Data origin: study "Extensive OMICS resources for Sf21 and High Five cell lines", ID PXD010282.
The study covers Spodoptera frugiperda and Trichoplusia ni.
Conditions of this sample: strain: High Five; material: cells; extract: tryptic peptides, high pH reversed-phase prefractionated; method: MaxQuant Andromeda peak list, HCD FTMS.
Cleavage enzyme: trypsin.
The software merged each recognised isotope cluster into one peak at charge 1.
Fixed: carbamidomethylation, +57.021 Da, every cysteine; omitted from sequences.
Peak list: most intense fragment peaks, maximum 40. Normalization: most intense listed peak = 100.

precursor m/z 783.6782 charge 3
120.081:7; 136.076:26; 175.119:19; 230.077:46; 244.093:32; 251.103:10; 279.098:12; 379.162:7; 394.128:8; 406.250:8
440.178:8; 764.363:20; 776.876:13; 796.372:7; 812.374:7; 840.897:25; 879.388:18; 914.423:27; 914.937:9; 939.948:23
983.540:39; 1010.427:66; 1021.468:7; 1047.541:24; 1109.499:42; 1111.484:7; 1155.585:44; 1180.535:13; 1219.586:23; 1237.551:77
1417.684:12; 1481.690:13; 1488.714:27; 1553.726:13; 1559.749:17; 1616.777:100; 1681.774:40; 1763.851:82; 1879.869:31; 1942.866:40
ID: AGDYDFGAAFDGDGDRNM[Oxidation]IIGR - 90%
Modified residues: oxidation on M18
Elemental formula: C99H145N29O36S
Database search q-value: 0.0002
Labelled peaks: imm. F at 120.081; imm. Y at 136.076; y1 at 175.119; GDG internal at 230.077; b3 at 244.093; DYD internal at 394.128; y14++ at 776.876; y15++ at 812.374; y16++ at 840.897; y17++ at 914.423; y9-CH4SO at 983.540; y9 at 1047.541; y11-CH4SO at 1155.585; y11 at 1219.586; y13-CH4SO at 1417.684; y13 at 1481.690; y14-CH4SO at 1488.714; y15-CH4SO at 1559.749; y16-CH4SO at 1616.777; y17-CH4SO at 1763.851; y18 at 1942.866